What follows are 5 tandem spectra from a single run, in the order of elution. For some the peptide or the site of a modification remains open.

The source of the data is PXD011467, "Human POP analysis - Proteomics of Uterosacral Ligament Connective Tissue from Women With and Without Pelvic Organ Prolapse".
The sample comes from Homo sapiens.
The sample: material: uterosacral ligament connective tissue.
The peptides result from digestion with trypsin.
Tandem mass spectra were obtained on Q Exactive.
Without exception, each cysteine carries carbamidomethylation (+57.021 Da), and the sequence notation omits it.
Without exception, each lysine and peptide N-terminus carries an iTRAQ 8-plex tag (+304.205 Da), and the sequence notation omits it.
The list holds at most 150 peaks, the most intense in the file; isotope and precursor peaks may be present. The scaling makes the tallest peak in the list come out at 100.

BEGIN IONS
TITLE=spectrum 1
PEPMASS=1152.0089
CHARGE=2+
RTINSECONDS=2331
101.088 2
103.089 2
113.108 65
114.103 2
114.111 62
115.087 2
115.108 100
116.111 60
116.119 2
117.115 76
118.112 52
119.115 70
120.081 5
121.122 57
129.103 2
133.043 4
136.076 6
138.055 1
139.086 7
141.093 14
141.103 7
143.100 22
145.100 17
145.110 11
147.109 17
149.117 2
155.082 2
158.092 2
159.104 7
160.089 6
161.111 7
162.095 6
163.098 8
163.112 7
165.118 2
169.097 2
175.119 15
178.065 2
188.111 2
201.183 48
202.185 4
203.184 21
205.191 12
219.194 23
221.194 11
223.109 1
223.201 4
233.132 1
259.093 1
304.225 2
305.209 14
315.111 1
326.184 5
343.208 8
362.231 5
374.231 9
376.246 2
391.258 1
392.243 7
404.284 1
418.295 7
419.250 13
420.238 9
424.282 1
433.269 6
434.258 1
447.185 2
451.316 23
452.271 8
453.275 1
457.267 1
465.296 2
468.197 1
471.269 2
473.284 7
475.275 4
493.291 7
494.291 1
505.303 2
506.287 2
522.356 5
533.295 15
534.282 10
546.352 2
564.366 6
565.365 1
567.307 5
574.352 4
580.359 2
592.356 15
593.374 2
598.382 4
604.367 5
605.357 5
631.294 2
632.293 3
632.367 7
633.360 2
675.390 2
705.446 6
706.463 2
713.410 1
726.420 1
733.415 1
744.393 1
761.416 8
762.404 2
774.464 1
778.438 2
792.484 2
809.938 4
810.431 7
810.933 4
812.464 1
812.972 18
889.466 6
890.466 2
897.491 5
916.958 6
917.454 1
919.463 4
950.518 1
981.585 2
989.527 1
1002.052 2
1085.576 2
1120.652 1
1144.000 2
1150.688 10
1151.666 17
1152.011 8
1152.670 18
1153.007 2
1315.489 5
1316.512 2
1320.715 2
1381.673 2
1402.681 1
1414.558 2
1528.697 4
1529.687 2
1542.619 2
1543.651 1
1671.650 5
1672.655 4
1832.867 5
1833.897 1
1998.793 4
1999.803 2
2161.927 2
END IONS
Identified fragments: tag reporter 115.11, tag reporter 117.12, tag reporter 119.12, tag reporter 113.11, tag reporter 114.11, tag reporter 116.11, tag reporter 121.12, tag reporter 118.11, y1 175.12, b2 533.30, b1 419.25, y3 343.21, b4 761.42, p(2+) 1152.01, b3 632.37, b5 889.47, y10 1315.49, a3 604.37, y13 1671.65, y3-NH3 326.18, imm(C(cam)) 133.04, y13+i 1672.66, y5 632.29, tag reporter 114.10, b5+i 890.47, y1-NH3 158.09, tag reporter 116.12, a2 505.30, y12 1542.62, y11 1414.56, b4-NH3 744.39, a4 733.42, a1 391.26
Candidate peptides: {"NNVEQVCCSFECQ(+0.98)PAR": "45%"}

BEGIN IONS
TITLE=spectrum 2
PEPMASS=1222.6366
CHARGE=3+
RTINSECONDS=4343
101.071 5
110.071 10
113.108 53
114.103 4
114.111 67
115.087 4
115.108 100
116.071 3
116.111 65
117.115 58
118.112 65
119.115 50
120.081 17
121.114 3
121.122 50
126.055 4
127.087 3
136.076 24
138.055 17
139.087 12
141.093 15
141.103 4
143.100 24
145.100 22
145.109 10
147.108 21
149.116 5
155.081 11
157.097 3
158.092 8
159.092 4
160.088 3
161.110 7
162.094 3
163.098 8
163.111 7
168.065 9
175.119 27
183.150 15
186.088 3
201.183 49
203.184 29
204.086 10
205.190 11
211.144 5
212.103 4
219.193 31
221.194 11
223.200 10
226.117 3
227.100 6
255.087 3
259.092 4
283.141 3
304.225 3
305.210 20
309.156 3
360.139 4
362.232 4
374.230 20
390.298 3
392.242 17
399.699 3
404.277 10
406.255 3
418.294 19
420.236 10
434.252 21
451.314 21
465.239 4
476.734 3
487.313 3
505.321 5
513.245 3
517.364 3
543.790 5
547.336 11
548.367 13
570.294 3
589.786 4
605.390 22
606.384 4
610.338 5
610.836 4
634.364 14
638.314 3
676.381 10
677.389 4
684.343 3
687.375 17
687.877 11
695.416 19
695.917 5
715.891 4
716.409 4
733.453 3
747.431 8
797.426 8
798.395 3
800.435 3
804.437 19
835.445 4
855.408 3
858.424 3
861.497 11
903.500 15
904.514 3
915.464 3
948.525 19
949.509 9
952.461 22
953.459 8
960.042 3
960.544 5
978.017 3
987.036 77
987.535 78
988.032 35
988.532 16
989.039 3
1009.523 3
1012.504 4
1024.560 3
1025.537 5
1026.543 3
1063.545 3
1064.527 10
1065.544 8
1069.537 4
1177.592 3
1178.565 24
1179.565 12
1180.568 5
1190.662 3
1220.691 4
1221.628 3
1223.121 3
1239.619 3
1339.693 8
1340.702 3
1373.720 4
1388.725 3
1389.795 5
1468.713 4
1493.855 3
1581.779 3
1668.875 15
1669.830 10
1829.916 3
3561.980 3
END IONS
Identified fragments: tag reporter 115.11, tag reporter 114.11, tag reporter 116.11, tag reporter 118.11, tag reporter 117.12, tag reporter 113.11, tag reporter 119.12, tag reporter 121.12, imm(Y) 136.08, b7 1178.57, y3 605.39, b1 434.25, y1 451.31, cleaved tag 305.21, b4 804.44, y12(2+) 687.38, b5 903.50, y2 548.37, b7+i 1179.57, y12(2+)+i 687.88, b2 547.34, y6 861.50, b3 676.38, imm(Q) 101.07, y10(2+) 610.34, b7+2i 1180.57, y4-NH3 716.41, tag reporter 114.10, y13(2+) 715.89, int. GGP 212.10, b3+i 677.39, y12 1373.72, y10(2+)+i 610.84, int. PGPGGF 513.25, b6 1063.55, y4 733.45, int. GPGP 309.16, int. GAG 186.09, int. QGP 283.14, tag reporter 121.11, a1 406.26
Candidate peptides: {"ELEQVCN(+0.98)PIISGLYQGAGGPGPGGFGAQGPK as its M+1 isotope": "90%"}
Backbone bonds with an ion: 15 of 30 | Organism: Homo sapiens | Order taken from the database: P8-G18, P20-G21, P22-F25, G26-A27

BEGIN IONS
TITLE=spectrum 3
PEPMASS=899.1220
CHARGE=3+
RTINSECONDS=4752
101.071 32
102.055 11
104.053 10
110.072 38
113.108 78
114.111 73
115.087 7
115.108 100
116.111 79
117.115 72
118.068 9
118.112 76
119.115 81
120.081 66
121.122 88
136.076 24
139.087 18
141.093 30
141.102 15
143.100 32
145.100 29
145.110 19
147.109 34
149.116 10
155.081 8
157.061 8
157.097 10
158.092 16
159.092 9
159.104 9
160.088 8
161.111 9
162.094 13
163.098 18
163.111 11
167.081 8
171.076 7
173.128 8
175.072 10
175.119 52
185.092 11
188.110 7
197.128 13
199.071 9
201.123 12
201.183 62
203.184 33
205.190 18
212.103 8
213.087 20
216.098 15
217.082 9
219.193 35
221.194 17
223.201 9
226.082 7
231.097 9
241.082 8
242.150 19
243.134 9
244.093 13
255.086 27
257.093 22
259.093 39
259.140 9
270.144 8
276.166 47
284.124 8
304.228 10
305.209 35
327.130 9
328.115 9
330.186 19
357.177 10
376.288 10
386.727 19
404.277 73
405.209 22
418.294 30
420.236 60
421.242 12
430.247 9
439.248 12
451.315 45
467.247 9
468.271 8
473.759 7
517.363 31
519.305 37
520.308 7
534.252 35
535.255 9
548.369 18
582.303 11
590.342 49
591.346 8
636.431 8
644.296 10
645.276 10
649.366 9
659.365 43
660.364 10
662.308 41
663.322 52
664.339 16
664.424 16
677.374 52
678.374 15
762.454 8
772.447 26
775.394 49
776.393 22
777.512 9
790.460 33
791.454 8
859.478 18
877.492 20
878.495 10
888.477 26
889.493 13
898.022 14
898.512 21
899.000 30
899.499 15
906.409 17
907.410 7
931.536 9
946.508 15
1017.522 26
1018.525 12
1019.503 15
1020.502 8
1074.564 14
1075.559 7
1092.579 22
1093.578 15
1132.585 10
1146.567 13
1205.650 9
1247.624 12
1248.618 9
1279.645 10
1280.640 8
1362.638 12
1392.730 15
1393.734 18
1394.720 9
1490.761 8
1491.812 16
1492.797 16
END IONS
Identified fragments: tag reporter 115.11, tag reporter 121.12, tag reporter 119.12, tag reporter 116.11, tag reporter 113.11, tag reporter 118.11, tag reporter 114.11, tag reporter 117.12, b1 420.24, y1 175.12, b4 677.37, b3 590.34, y6 775.39, y2 276.17, b4-H2O 659.37, y5 662.31, b2 519.31, y4 534.25, b5 790.46, imm(Q) 101.07, y7 888.48, b5-H2O 772.45, y8 1017.52, b8 1092.58, y6+i 776.39, y3 405.21, b6 877.49, b6-H2O 859.48, y1-NH3 158.09, b7-H2O 946.51, b4+i 678.37, b8+i 1093.58, b8-H2O 1074.56, y9 1146.57, b1+i 421.24, y8+i 1018.53, y10 1247.62, y11 1362.64, imm(E) 102.06, b6+i 878.50, b4-H2O+i 660.36, y5-H2O 644.30, int. LQD 357.18, y5-NH3 645.28, y10+i 1248.62, y2-NH3 259.14, y4+i 535.26, b3+i 591.35, b8-H2O+i 1075.56, b2+i 520.31
Candidate peptides: {"DVASLSSQLQDTQ(+0.98)ELLQEETR": "99%"}
Backbone bonds with an ion: 18 of 20 | Organism: Homo sapiens | Order taken from the database: S7-Q8, L9-Q10

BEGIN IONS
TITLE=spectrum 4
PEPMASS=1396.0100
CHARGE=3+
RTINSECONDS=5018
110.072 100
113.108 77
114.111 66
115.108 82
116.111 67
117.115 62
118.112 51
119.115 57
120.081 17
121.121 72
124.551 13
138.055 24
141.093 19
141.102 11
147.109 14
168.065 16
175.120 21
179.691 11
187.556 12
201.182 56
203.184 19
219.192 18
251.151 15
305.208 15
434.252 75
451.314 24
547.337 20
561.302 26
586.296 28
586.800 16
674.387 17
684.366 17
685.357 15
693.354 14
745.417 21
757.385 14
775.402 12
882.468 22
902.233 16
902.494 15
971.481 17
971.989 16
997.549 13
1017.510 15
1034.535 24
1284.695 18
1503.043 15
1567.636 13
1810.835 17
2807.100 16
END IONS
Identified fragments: imm(H) 110.07, tag reporter 115.11, tag reporter 113.11, b1 434.25, tag reporter 121.12, tag reporter 116.11, tag reporter 114.11, tag reporter 117.12, tag reporter 119.12, tag reporter 118.11, b8(2+) 586.30, y5 561.30, b7 1034.54, y8 882.47, y1 175.12, y7 745.42, b2 547.34, b9 1284.70, y33-H2O(2+) 1810.84, b15(2+) 971.48, b10-H2O(2+) 684.37, y6 674.39, b8(2+)+i 586.80, b15(2+)+i 971.99, int. HL 251.15, b11(2+) 757.39, b10(2+) 693.35
Candidate peptides: {"EIGEATEHLTQLEADLTDVQDENFNAN(+0.98)HALSGLER as its M+1 isotope": "35%", "EIGEATEHLTQLEADLTDVQDENFNANHALSGLER as its M+2 isotope": "30%", "EIGEATEHLTQLEADLTDVQDEN(+0.98)FNANHALSGLER as its M+1 isotope": "10%", "EIGEATEHLTQLEADLTDVQDENFN(+0.98)ANHALSGLER as its M+1 isotope": "5%"}
Deamidation and a 13C precursor both add about 1 Da.
Organism: Homo sapiens

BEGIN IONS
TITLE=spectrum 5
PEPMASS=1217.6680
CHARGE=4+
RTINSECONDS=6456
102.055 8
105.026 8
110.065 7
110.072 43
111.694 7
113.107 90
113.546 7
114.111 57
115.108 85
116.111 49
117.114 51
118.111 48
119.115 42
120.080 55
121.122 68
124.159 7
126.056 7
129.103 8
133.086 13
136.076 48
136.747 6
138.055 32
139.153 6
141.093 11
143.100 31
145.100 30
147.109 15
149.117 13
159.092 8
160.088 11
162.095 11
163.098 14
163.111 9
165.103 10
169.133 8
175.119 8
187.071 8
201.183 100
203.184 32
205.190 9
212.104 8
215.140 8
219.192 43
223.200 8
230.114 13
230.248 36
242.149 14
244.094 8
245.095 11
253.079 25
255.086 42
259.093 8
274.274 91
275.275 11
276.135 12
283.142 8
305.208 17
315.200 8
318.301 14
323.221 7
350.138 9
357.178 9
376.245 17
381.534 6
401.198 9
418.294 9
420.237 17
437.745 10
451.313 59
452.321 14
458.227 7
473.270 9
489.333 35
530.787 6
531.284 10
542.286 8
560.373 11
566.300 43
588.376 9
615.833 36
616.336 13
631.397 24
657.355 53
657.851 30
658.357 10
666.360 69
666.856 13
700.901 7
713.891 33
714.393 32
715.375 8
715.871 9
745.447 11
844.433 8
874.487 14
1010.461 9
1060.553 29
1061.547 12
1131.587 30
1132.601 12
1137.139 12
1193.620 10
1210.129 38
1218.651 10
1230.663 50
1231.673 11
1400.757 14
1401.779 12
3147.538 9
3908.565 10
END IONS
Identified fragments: tag reporter 113.11, tag reporter 115.11, tag reporter 121.12, y1 451.31, tag reporter 114.11, tag reporter 117.11, b10 1230.66, tag reporter 116.11, tag reporter 118.11, imm(Y) 136.08, tag reporter 119.12, b2 489.33, b9 1131.59, b8 1060.55, b4 631.40, b1 376.25, cleaved tag 305.21, int. AGL 242.15, y10 1400.76, b6 874.49, y1+i 452.32, b5 745.45, b3 560.37, b10+i 1231.67, int. TLDA 401.20, imm(E) 102.06, int. DAG 244.09, y10(2+) 700.90
Candidate peptides: {"AIAANEADAVTLDAGLVYDAYLAPNNLKPVVAEFYGSK as its M+1 isotope": "75%", "AIAANEADAVTLDAGLVYDAYLAPNN(+0.98)LKPVVAEFYGSK": "5%", "AIAANEADAVTLDAGLVYDAYLAPN(+0.98)NLKPVVAEFYGSK": "5%"}
Deamidation and a 13C precursor both add about 1 Da.
Organism: Homo sapiens